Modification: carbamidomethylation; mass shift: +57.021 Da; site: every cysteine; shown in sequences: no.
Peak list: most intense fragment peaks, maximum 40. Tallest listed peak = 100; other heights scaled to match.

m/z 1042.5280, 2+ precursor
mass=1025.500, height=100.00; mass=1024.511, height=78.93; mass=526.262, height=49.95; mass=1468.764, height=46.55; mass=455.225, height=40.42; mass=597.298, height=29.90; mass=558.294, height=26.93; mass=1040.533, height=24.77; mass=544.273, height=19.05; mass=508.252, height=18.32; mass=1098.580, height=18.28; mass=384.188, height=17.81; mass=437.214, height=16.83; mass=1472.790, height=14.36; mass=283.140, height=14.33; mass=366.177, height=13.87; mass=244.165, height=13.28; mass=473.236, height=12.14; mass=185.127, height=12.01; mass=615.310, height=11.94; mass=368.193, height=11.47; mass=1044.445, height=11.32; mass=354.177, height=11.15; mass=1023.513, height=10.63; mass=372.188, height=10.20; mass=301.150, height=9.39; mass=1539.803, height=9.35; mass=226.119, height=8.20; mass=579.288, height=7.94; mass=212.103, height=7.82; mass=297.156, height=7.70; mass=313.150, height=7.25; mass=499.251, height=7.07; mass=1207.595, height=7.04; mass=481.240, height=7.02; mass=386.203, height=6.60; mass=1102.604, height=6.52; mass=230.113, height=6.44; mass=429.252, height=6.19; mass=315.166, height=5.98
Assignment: AASAATAAPTATPAAQESGTIPK via the M+1 peak (0.90)
Modified residues: none
Molecular formula: C88H147N25O33
Explained intensity: 44%
Bond coverage: 8 of 22
From protein: Alkyldihydroxyacetonephosphate synthase, peroxisomal (AGPS, O00116)
Taxon: Homo sapiens
Measured neutral mass: 2083.041 Da (M+1 peak)
Residues the ladder does not order: A1-S3, P9-T12, P13-I21, P22-K23
Labelled peaks: y2 at 244.165; y11 at 1098.580; y15 at 1468.764; y16 at 1539.803; b3 at 230.113; b4 at 301.150; b5 at 372.188; b6 at 473.236; b7 at 544.273; b8 at 615.310; b3-H2O at 212.103; b4-H2O at 283.140; b5-H2O at 354.177; b6-H2O at 455.225; b7-H2O at 526.262; b8-H2O at 597.298; int AATA at 315.166; int PAAQ at 368.193

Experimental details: Organism(s): Homo sapiens. Sample details: strain: SH-SY5Y; material: cells; genotype: tetracycline-inducible TrkA expression, induced; treatment: NGF, unstimulated control (SILAC mix); method: Q Exactive, triple SILAC labelling; extract: whole proteome, fractionated; silac time points: 0, 24, 48 h; fraction: F5. Enzyme: trypsin. Ions fragmented via HCD.